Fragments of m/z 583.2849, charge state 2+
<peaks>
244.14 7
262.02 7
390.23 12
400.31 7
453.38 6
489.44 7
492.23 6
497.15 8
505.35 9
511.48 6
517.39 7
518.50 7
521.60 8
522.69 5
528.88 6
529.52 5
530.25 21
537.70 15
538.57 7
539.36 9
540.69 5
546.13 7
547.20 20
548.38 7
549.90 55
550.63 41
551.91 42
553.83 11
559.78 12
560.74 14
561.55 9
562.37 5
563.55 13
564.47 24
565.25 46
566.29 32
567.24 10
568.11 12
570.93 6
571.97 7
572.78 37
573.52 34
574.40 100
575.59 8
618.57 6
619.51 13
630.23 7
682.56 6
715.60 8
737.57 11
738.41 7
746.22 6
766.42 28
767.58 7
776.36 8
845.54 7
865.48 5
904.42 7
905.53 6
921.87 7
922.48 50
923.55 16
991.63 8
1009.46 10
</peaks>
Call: (cam)-VSGVM(ox)TQGASR
P(correct): 0.80
Other contenders: n/a
Annotated peaks:
y4: 390.23
b4: 400.31
y10^2: 505.35
b5: 547.20
b5 iso1: 548.38
parent-H2O^2: 574.40
b6-H2O: 630.23
y7: 766.42
y7 iso1: 767.58
b7: 776.36
y8: 865.48
y9: 922.48
y9 iso1: 923.55
y10: 1009.46

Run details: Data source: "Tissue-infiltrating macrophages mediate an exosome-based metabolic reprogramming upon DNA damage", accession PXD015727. Material from Mus musculus was analysed. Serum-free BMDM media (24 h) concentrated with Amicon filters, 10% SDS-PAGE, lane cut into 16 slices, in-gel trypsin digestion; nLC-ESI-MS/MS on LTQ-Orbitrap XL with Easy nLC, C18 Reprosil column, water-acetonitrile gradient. Proteins were subjected to digestion with trypsin. Fragment masses are of low resolution, good to about 0.5 m/z.